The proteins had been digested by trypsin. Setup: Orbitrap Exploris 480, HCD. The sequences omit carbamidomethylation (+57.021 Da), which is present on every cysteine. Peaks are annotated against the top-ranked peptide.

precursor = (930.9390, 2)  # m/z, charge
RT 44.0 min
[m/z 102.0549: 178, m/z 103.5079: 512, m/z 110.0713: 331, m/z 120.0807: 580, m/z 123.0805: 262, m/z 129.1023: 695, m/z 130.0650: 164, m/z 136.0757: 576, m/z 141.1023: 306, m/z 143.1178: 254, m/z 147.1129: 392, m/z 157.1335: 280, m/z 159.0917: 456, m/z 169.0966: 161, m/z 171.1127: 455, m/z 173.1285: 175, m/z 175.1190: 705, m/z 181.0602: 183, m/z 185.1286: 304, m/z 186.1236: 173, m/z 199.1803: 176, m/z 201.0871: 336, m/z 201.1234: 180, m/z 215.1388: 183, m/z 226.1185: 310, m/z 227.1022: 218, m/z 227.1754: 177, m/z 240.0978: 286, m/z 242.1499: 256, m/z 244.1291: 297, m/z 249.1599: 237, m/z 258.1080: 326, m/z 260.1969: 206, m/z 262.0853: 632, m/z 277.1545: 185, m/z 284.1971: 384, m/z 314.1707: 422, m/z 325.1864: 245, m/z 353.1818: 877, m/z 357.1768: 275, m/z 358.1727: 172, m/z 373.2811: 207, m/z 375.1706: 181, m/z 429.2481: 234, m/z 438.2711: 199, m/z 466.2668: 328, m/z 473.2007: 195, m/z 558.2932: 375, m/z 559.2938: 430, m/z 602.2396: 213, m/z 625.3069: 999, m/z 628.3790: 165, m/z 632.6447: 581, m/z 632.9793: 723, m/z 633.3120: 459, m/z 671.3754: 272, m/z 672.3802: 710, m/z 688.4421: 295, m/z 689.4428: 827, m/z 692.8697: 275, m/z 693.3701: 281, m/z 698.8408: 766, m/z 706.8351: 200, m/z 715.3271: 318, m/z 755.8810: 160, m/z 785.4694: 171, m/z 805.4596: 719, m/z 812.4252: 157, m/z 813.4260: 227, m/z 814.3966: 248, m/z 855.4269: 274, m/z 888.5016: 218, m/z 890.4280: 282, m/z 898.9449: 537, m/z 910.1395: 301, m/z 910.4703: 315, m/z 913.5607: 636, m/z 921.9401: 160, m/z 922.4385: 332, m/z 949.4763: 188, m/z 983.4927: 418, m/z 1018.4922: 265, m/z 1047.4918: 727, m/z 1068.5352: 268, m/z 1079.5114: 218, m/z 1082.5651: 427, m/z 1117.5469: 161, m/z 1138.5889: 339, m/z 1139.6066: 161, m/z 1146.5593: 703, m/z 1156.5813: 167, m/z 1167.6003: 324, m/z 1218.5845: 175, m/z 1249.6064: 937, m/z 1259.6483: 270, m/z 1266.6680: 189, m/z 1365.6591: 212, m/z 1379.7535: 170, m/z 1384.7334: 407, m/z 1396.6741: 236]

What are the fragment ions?
| m/z | ion |
|---|---|
| 175.1190 | y1+ +R |
| 813.4260 | y7+ |
| 1047.4918 | y9+ +SM[Oxidation] |
| 1146.5593 | y10+ +V |
| 1259.6483 | y11+ +I |
| 244.1291 | b2+ +DK |
| 358.1727 | b3+ +N |
| 473.2007 | b4+ +D |
| 602.2396 | b5+ +E |
| 715.3271 | b6+ +I |
| 814.3966 | b7+ +V |
| 625.3069 | y5-H2O+ |
| 983.4927 | y9-CH4SO+ |
| 1082.5651 | y10-CH4SO+ |
| 226.1185 | b2-H2O+ |
| 227.1022 | b2-NH3+ |
| 898.9449 | precursor-CH4SO++ |
| 921.9401 | precursor-H2O++ |
| 922.4385 | precursor-NH3++ |
| 242.1499 | internal LGA |
| 102.0549 | imm(E) |
| 120.0807 | imm(F) |
| 136.0757 | imm(Y) |

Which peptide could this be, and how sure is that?
1. DKNDEIVSM[Oxidation]LGASYFR (secure, 99%)

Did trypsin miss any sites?
Uncut after K2; total 1.

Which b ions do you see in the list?
b2, b3, b4, b5, b6 and b7.

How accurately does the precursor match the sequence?
Calc. m/z 930.9435, error -4.8 ppm.